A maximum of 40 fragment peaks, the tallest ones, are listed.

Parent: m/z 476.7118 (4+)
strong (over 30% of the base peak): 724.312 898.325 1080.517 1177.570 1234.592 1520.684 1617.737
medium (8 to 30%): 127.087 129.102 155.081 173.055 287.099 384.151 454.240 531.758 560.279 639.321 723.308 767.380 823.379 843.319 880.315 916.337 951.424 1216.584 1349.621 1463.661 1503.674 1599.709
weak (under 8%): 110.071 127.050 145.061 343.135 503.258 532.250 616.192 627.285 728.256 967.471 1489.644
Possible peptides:
#1 DGNPGNDGPP(ox)GRDGQP(ox)GHK - 0.70
#2 something else - 0.30
Observed mass: 1902.818 Da
Fragment assignments: y4 (454.240), y6 (639.321), y9 (967.471), y10 (1080.517), y11 (1177.570), y12 (1234.592), y13 (1349.621), y14 (1463.661), y15 (1520.684), y16 (1617.737), b2 (173.055), b3 (287.099), b4 (384.151), y1-H2O (129.102), y10-H2O²⁺ (531.758), y10-NH3²⁺ (532.250), y12-H2O (1216.584), a2 (145.061), int(PG-CO) (127.087), int(PG) (155.081), int(P(ox)GRDGQ) (627.285), immonium H (110.071)

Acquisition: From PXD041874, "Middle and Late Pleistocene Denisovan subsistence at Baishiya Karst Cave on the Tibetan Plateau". The sample: material: bone; setting: modern reference specimen. Digestion: trypsin. The peptides were measured on Orbitrap Exploris 480.